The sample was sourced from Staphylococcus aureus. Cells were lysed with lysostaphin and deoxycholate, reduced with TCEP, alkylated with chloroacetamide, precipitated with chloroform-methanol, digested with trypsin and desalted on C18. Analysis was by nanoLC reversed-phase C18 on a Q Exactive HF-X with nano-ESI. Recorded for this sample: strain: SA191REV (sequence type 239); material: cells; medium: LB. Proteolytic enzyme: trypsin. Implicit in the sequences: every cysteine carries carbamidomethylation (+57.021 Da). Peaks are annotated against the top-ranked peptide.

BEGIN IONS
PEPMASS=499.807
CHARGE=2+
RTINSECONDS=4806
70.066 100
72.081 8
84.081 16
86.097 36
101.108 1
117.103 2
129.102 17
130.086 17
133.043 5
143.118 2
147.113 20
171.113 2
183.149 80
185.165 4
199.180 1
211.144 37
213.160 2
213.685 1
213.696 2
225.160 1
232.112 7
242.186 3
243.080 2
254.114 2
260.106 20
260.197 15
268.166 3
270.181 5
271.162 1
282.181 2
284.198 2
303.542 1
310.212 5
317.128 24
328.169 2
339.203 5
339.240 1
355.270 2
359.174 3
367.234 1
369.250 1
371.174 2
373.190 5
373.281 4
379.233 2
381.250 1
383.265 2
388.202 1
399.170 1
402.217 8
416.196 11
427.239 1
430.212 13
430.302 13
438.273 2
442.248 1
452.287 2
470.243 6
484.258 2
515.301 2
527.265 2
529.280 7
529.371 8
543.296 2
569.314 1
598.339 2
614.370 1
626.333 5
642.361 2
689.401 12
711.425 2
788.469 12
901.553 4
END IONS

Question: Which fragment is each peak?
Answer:
70.066 → immonium P
72.081 → immonium V
84.081 → immonium K-NH3
86.097 → immonium L/I
101.108 → immonium K
129.102 → y1-H2O
130.086 → y1-NH3
133.043 → immonium C(cam)
143.118 → GI-CO internal
147.113 → y1
171.113 → GI internal
183.149 → a2
185.165 → LV-CO internal
211.144 → b2
213.160 → LV internal
232.112 → VC-CO internal
242.186 → y2-H2O
260.106 → VC internal
260.197 → y2
270.181 → VGI internal
284.198 → GIL internal
310.212 → b3
317.128 → CVG internal
355.270 → y3-H2O
359.174 → VCV internal
373.190 → LVC internal
373.281 → y3
383.265 → VGIL internal
416.196 → VCVG internal
430.212 → CVGI internal
430.302 → y4
442.248 → a4
470.243 → b4
529.371 → y5
569.314 → b5
598.339 → a6
626.333 → b6
689.401 → y6
788.469 → y7
901.553 → y8

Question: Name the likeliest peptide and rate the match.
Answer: PLVCVGILK
Estimated confidence: 0.99

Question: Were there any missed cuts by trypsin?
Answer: It has none.